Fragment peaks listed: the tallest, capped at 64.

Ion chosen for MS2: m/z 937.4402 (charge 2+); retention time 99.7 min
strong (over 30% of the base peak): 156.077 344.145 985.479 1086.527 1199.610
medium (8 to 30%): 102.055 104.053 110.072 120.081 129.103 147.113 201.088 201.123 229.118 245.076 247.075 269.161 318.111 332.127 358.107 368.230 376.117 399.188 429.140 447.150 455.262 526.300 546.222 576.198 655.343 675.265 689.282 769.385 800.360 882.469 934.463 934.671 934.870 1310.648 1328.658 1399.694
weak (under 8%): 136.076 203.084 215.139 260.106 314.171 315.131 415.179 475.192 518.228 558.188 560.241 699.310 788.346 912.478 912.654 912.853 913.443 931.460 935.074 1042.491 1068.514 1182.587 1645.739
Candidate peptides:
#1 VEDMAELTCLNEASVLH [firm]
Modifications: none; Chemical formula: C78H128N20O29S2; Monoisotopic mass: 1872.8598 Da; Error: +3.3 ppm; Share of listed intensity explained: 75%; Cleavage: one end was not made by the enzyme
Identified fragments:
ion	m/z
E immonium	102.055
M immonium	104.053
H immonium	110.072
y1	156.077
internal AE	201.088
a2	201.123
internal MA	203.084
internal LT	215.139
b2	229.118
internal ED	245.076
internal DM	247.075
y2	269.161
internal AEL	314.171
internal NEA	315.131
internal DMA	318.111
internal MAE	332.127
b3	344.145
internal EDM-H2O	358.107
y3	368.230
internal EDM	376.117
y4	455.262
b4	475.192
a5	518.228
y5	526.300
b5	546.222
y6	655.343
b6	675.265
y7	769.385
b7	788.346
y8	882.469
y9	985.479
y10-H2O	1068.514
y10	1086.527
y11-NH3	1182.587
y11	1199.610
y12-H2O	1310.648
y12	1328.658
y13	1399.694

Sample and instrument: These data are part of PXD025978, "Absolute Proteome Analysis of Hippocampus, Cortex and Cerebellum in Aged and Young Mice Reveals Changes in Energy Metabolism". Organism of origin: Mus musculus. Sample conditions: strain: C57BL/10J; extract: SDS lysate, MED FASP LysC and trypsin digest. Digest: trypsin. Tandem mass spectra were obtained on Q Exactive HF by means of HCD fragmentation.